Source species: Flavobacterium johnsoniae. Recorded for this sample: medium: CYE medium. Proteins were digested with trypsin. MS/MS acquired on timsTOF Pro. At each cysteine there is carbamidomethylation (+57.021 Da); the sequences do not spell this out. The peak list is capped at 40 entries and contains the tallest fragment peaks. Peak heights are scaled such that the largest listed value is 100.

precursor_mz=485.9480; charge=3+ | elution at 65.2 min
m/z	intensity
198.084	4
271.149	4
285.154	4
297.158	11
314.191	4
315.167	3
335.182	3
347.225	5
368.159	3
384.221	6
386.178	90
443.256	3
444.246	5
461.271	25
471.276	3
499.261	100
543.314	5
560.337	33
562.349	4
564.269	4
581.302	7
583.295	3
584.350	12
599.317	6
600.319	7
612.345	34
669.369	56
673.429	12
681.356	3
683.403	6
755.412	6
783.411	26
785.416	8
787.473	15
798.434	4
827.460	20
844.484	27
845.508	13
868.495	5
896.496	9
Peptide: RNDLIGNLVNTVK (0.99)
Modifications: none; Formula: C62H110N20O20; Calculated mass: 1454.8205 Da; Error: +1.1 ppm; Share of listed intensity explained: 85%; Cleavages seen: 9 of 12; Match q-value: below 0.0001; Measured neutral mass: 1454.822 Da; Stretches of unproven order: R1-N2, T11-K13
Interpreted peaks:
271.149 → b2
285.154 → internal IGN
315.167 → internal VNT
335.182 → b6^2
347.225 → y3
384.221 → internal GNLV
386.178 → b3
443.256 → y4-H2O
444.246 → y4-NH3
461.271 → y4
499.261 → b4
543.314 → y5-NH3
560.337 → y5
584.350 → y11-H2O^2
612.345 → b5
669.369 → b6
673.429 → y6
755.412 → a7
783.411 → b7
787.473 → y7
827.460 → y8-NH3
844.484 → y8
868.495 → a8
896.496 → b8